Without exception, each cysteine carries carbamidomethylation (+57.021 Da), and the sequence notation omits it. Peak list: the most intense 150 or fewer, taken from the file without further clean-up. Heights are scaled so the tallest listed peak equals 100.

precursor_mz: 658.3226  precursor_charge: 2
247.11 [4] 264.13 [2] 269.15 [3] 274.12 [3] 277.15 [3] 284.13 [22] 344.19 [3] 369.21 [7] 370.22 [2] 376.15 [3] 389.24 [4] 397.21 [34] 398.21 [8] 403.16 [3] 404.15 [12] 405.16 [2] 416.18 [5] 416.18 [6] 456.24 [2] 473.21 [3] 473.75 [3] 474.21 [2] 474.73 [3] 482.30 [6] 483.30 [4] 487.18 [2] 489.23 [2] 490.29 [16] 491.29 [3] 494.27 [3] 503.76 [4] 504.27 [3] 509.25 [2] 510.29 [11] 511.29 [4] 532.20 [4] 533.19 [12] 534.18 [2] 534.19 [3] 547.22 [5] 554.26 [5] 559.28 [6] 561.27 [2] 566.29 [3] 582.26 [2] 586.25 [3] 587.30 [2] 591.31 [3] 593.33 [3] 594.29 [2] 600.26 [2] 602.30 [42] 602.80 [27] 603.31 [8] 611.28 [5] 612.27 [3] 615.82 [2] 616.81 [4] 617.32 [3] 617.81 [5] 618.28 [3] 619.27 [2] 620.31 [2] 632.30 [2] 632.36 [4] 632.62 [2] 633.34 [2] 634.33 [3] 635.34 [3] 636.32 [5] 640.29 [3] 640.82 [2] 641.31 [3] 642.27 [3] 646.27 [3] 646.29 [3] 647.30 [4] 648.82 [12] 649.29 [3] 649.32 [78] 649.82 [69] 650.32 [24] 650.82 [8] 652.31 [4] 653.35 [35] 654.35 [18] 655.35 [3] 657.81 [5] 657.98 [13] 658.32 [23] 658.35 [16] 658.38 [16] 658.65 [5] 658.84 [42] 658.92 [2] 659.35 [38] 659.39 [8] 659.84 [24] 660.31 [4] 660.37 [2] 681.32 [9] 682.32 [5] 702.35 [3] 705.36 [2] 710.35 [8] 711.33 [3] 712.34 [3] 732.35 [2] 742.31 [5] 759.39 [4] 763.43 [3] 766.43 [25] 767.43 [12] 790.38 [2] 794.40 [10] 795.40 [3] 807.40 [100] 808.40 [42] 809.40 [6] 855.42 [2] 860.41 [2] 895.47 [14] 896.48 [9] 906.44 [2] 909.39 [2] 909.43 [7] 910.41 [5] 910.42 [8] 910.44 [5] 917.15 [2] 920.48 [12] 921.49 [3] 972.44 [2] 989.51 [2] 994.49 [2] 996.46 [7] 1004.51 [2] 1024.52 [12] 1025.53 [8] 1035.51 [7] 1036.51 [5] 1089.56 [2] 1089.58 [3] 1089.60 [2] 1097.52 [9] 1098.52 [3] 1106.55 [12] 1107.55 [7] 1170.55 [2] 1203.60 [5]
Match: QYEELYTLEK [firm]
Elemental formula: C60H90N12O21
Calculated mass: 1314.6343 Da
Explained intensity: 33%
Bonds covered: 6 of 9
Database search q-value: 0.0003
Source protein: Carbamoyl phosphate synthase large subunit (NU08_3249, A0A444VVM9)
Residues: 464-473
Peak labels: 264.13 is a2, 274.12 is b2-H2O, 389.24 is y3, 403.16 is b3-H2O, 404.15 is b3-NH3, 490.29 is y4, 491.29 is internal-LYTL, 503.76 is y8-H2O²⁺, 532.20 is b4-H2O, 533.19 is b4-NH3, 534.19 is b4-NH3 M+1, 635.34 is y5-H2O, 646.27 is b5-NH3, 649.32 is parent-H2O²⁺, 649.82 is parent-H2O²⁺ M+1, 650.32 is parent-H2O²⁺ M+2, 650.82 is parent-H2O²⁺ M+3, 653.35 is y5, 654.35 is y5 M+1, 655.35 is y5 M+2, 658.32 is parent²⁺, 766.43 is y6, 767.43 is y6 M+1, 895.47 is y7, 896.48 is y7 M+1, 909.39 is b7-H2O, 1024.52 is y8, 1025.53 is y8 M+1, 1170.55 is y9-NH3

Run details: Species of origin: Flavobacterium sp. F52. Sample details: material: whole cells; medium: minimal A medium with glucose. The protease used was trypsin. Instrument for these spectra: Orbitrap Fusion.